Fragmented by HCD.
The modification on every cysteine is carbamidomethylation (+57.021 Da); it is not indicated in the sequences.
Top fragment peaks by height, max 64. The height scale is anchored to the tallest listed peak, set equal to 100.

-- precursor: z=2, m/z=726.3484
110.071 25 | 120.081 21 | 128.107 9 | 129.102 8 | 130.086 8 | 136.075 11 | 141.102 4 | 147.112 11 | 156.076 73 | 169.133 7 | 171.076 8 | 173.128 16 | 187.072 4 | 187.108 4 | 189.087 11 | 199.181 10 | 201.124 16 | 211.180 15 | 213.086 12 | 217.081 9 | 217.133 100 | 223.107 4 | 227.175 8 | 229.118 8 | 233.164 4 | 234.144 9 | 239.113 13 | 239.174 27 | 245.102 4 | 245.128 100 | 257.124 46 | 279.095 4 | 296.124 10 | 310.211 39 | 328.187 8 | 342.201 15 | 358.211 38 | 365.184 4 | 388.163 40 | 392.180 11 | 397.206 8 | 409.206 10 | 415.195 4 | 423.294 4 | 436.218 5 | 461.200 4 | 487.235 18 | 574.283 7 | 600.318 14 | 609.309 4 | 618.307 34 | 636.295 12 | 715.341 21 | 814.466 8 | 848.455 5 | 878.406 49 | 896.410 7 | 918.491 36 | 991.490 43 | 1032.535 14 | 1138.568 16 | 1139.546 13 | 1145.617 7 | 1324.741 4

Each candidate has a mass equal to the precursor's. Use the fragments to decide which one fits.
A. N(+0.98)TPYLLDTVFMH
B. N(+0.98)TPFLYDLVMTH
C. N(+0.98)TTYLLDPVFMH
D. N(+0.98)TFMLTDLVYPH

Selected: B, N(+0.98)TPFLYDLVMTH. How many b and y ions match? 4 for A, 13 for B, 3 for C and 3 for D.

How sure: almost certain
Matched peaks:
- 110.071: immonium H
- 120.081: immonium F
- 136.075: immonium Y
- 156.076: y1
- 189.087: a2
- 201.124: int. DL-28
- 217.081: b2
- 217.133: int. PF-28
- 229.118: int. DL
- 239.113: y2-18
- 245.128: int. PF
- 257.124: y2
- 279.095: int. YD
- 296.124: b3-18
- 328.187: int. DLV
- 358.211: int. PFL
- 388.163: y3
- 392.180: int. LYD
- 461.200: b4
- 487.235: y4
- 574.283: b5
- 600.318: y5
- 609.309: y10-18(2+)
- 618.307: y10(2+)
- 715.341: y6
- 878.406: y7
- 991.490: y8
- 1138.568: y9